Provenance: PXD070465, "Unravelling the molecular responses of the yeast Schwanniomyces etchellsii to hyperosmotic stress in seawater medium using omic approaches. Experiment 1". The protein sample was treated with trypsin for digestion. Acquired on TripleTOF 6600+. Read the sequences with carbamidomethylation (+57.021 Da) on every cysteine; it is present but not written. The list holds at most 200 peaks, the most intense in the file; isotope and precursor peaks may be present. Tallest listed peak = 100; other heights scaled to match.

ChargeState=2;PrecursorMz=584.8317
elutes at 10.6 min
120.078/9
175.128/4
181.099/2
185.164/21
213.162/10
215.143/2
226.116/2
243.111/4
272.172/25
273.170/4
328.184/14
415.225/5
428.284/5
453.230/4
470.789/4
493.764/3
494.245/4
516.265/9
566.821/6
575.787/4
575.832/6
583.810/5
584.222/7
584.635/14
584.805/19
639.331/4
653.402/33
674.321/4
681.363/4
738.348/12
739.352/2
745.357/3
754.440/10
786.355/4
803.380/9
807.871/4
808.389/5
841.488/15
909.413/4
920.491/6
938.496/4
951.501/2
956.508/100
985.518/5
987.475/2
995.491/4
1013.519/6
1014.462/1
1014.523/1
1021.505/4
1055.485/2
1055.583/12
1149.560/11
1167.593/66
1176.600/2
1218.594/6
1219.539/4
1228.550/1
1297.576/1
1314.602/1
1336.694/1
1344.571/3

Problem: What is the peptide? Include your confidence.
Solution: LVDSTPQPIAK
Confidence: almost certain

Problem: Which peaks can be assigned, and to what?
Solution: a2 (185.164), b2 (213.162), b3 (328.184), b4 (415.225), y4 (428.284), b5 (516.265), precursor-H2O++ (575.832), y6 (653.402), y7 (754.440), y8 (841.488), y9-H2O (938.496), b9 (951.501), y9 (956.508), y10 (1055.583)

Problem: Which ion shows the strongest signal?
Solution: The m/z 956.508 peak is y9, meaning the last 9 residues (DSTPQPIAK), charge 1+.

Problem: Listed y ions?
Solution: y4, y6, y7, y8, y9 and y10.